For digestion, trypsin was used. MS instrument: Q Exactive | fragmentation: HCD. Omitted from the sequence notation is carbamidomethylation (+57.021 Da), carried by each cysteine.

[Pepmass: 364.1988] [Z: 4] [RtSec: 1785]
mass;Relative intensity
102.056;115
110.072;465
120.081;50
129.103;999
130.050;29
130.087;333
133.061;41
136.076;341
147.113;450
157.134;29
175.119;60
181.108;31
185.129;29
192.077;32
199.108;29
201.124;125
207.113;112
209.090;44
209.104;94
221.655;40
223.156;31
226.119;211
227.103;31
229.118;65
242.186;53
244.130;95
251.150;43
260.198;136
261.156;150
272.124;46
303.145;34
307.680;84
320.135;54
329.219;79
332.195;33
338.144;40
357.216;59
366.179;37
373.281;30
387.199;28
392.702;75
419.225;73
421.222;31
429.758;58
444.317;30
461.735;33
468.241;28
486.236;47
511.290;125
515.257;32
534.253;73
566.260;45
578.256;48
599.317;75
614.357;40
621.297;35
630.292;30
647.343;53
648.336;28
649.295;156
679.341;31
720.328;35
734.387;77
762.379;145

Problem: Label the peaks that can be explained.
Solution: [(102.06, "imm(E)"), (110.07, "imm(H)"), (129.10, "y_1-H2O"), (130.09, "y_1-NH3"), (147.11, "y_1"), (242.19, "b_2"), (244.13, "y_2-NH3"), (261.16, "y_2"), (320.14, "internal EAH-H2O"), (329.22, "a_3"), (332.20, "y_3"), (338.14, "internal EAH"), (357.22, "b_3"), (366.18, "internal HID"), (392.70, "y_7(2+)"), (419.23, "y_4"), (534.25, "y_5"), (647.34, "y_6")]

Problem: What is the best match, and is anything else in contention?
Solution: LKDLEAHIDSANK
Match probability: 0.99
Not ruled out: -

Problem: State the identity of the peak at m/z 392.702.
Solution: For m/z 392.702, the assignment is y_7(2+): the last 7 residues (HIDSANK), charge 2+.

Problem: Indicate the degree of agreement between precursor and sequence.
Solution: The error is +6.1 ppm, given a calculated m/z of 364.1966.

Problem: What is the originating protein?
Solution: Myosin-9 (MYH9, P35579), residues 1619 to 1631.

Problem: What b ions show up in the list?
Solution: b2 and b3.